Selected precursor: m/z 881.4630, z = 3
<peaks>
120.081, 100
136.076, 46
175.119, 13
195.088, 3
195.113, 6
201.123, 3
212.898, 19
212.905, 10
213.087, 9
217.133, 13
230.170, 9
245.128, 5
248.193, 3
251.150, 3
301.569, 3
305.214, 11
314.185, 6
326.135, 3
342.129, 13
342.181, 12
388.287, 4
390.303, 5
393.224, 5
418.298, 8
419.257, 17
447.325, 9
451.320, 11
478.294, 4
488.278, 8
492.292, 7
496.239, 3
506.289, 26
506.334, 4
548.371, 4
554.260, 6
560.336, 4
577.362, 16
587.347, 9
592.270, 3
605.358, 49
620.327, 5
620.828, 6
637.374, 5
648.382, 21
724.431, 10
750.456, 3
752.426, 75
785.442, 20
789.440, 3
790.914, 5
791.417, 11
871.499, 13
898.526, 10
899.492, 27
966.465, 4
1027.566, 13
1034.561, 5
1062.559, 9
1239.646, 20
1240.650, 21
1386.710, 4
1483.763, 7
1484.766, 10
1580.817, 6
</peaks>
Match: (tmtpro)-NSVFFYPPFPDEIHGVFAVR (high)
Modifications: a TMTpro tag on the N-terminus
Monoisotopic mass: 2641.3654 Da
Share of listed intensity explained: 83%
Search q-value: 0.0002
Neutral mass: 2641.367 Da
Annotation: 120.081 = imm F; 136.076 = imm Y; 175.119 = y1; 195.088 = int HG; 195.113 = int PP; 213.087 = int PD; 217.133 = int PF-CO; 245.128 = int PF; 251.150 = int IH; 305.214 = tag ion; 342.129 = int PDE; 342.181 = int PPF; 393.224 = y7^2; 419.257 = b1; 478.294 = a2; 488.278 = b2-H2O; 492.292 = y4; 506.289 = b2; 554.260 = int PPFPD; 577.362 = a3; 587.347 = b3-H2O; 592.270 = int PDEIH; 605.358 = b3; 620.327 = y11^2; 620.828 = y11^2 isotope; 648.382 = y6; 724.431 = a4; 752.426 = b4; 785.442 = y7; 790.914 = y14^2; 871.499 = a5; 898.526 = y8; 899.492 = b5; 1027.566 = y9; 1034.561 = a6; 1062.559 = b6; 1239.646 = y11; 1240.650 = y11 isotope; 1386.710 = y12; 1483.763 = y13; 1484.766 = y13 isotope; 1580.817 = y14

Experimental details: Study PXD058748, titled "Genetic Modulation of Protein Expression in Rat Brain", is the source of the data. The sample originates from Rattus norvegicus. The proteins underwent trypsin digestion. Data were collected with HCD fragmentation on Orbitrap Fusion.